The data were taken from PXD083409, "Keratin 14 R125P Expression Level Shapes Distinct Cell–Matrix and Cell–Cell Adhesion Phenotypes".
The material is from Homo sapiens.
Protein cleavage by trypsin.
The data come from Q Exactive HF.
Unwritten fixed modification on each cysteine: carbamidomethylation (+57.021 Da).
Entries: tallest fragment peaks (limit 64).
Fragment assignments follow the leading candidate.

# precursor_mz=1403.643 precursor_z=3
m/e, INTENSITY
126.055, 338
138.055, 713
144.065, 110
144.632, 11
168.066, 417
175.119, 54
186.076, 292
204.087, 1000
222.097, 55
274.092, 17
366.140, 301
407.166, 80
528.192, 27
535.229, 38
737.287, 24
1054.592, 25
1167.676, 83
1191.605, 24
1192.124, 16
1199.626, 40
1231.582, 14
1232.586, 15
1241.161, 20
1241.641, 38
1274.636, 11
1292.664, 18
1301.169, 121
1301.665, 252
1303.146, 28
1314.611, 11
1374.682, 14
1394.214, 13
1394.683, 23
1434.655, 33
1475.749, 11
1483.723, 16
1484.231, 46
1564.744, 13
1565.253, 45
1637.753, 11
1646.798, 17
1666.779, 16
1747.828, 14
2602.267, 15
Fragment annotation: 175.119 (y1+ +R); 535.229 (y4+ +NMD); 737.287 (y6+ +SD); 1231.582 (y11+); 1054.592 (b9+); 1167.676 (b10+ +L); 138.055 (HexNAc fragment); 144.065 (HexNAc fragment); 168.066 (HexNAc-2H2O); 186.076 (HexNAc-H2O); 204.087 (HexNAc); 366.140 (HexHexNAc); 528.192 (Hex2HexNAc); 1199.626 (Y0++); 1301.169 (Y1++); 1475.749 (Y2+Fuc++); 1483.723 (Y3++); 1564.744 (Y4++); 1232.586 (y11+ isotope); 1301.665 (Y1++ isotope); 1484.231 (Y3++ isotope); 1565.253 (Y4++ isotope)
Peptide matches:
#1 KIESINQQLLPLGNISDNMDR with an N-glycan of about 1810 Da, composition not settled, taking the precursor as the M+1 isotope peak (0.90)